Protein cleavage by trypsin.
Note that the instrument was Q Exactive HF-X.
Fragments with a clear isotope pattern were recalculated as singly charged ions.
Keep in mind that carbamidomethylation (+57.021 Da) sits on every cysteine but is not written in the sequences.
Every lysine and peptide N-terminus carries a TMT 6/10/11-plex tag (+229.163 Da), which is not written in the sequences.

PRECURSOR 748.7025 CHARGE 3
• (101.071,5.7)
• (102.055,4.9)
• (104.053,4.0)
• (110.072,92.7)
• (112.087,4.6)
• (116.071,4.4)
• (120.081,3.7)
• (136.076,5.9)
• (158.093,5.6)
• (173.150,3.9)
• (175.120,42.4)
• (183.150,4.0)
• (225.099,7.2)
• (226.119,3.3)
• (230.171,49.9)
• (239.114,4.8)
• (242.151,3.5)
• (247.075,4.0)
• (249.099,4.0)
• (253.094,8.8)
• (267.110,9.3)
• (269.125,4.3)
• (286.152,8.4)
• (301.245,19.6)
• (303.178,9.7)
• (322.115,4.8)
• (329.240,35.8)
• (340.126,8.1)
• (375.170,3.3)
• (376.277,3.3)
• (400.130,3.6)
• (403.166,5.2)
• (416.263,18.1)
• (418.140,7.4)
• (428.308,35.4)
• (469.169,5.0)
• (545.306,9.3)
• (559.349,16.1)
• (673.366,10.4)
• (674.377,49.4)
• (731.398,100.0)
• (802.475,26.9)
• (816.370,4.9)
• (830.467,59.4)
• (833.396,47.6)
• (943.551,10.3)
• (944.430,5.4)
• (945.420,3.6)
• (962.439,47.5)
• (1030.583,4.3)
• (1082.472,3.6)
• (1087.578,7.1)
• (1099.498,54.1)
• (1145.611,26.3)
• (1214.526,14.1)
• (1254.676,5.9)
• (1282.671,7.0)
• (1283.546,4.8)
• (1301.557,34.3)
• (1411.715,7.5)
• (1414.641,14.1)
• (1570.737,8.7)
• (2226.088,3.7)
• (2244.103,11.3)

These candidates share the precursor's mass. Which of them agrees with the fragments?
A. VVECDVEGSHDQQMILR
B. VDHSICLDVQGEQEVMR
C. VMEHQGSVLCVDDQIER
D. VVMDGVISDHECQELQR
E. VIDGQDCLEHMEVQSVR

Answer: D, VVMDGVISDHECQELQR. Count of matched b and y ions: 3 for A, 2 for B, 3 for C, 23 for D and 2 for E.

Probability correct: 0.99
Matched peaks: 731.398 -> b5+, 110.072 -> immonium H, 830.467 -> b6+, 1099.498 -> y8+, 230.171 -> whole tag, 674.377 -> b4+, 833.396 -> y6+, 962.439 -> y7+, 175.120 -> y1+, 329.240 -> b1+, 428.308 -> b2+, 1301.557 -> y10+, 802.475 -> a6+, 1145.611 -> b9+, 301.245 -> a1+, 416.263 -> y3+, 559.349 -> b3+, 1414.641 -> y11+, 1214.526 -> y9+, 2244.103 -> precursor+, 673.366 -> y5+, 943.551 -> b7+, 303.178 -> y2+, 545.306 -> y4+, 267.110 -> internal HE, 253.094 -> internal DH, 1570.737 -> y13+, 286.152 -> y2-NH3+, 340.126 -> internal SDH, 1411.715 -> b11+, 418.140 -> internal ECQ, 225.099 -> internal DH-CO, 1282.671 -> b10+, 1254.676 -> a10+, 101.071 -> immonium Q, 158.093 -> y1-NH3+, 944.430 -> y7-H2O+, 403.166 -> internal VMDG, 469.169 -> internal SDHE, 816.370 -> y6-NH3+, 102.055 -> immonium E, 1283.546 -> y10-H2O+, 322.115 -> internal SDH-H2O, 239.114 -> internal HE-CO, 112.087 -> immonium R-NH3, 1030.583 -> b8+, 104.053 -> immonium M, 247.075 -> internal MD, 249.099 -> internal HE-H2O, 945.420 -> y7-NH3+, 1082.472 -> y8-NH3+, 400.130 -> internal ECQ-H2O, 242.151 -> internal LQ